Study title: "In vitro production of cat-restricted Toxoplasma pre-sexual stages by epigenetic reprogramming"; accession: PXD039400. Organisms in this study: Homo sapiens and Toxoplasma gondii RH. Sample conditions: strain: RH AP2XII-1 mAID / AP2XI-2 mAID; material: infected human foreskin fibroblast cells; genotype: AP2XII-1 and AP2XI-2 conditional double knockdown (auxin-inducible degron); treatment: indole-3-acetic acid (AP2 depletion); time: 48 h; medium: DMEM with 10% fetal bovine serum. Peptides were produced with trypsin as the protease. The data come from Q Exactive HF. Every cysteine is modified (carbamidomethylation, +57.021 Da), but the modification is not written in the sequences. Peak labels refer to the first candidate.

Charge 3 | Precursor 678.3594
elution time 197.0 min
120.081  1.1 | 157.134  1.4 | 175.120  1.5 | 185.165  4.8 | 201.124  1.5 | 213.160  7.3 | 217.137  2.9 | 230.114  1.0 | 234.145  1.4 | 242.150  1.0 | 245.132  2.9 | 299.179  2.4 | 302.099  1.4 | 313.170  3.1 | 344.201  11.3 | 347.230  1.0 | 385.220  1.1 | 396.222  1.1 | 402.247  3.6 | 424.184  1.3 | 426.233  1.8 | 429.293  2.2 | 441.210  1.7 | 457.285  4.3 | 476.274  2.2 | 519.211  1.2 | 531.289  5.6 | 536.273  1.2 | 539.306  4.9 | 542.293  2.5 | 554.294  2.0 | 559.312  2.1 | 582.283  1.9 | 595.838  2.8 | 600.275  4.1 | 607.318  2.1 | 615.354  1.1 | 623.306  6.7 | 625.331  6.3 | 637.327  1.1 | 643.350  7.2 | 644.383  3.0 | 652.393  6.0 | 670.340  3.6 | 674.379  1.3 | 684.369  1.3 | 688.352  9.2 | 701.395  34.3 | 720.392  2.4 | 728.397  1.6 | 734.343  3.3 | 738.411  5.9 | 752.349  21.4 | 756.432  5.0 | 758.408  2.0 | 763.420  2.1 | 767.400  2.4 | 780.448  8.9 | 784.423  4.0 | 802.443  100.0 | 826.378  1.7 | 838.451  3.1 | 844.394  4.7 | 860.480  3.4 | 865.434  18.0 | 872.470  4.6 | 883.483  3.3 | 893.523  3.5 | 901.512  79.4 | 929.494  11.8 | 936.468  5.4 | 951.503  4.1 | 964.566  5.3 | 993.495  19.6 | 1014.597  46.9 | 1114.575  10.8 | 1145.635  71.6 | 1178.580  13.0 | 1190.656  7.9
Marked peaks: 157.134: a2+, 234.145: y2+, 347.230: y3+, 396.222: b4-H2O+, 476.274: y4+, 542.293: b5+, 559.312: y5-CH4SO+, 623.306: y5+, 625.331: b6-H2O+, 643.350: b6+, 688.352: y6-CH4SO+, 734.343: y6-H2O+, 738.411: b7-H2O+, 752.349: y6+, 756.432: b7+, 838.451: b8-NH3+, 865.434: y7+, 872.470: y8-CH4SO+, 929.494: y9-CH4SO+, 936.468: y8+, 993.495: y9+, 1114.575: y12-CH4SO+, 1178.580: y12+
Best hit: ALQTQTIVGGAGAIEM[+15.9949]ELSK - confident, 99%
Modified residues: oxidation on M16
Molecular formula: C86H149N23O31S
Error: +2.6 ppm
Matched intensity: 25%
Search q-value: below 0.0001
Organism: Toxoplasma gondii
Residues whose order the peaks leave open: A1-Q5, G9-A11, S19-K20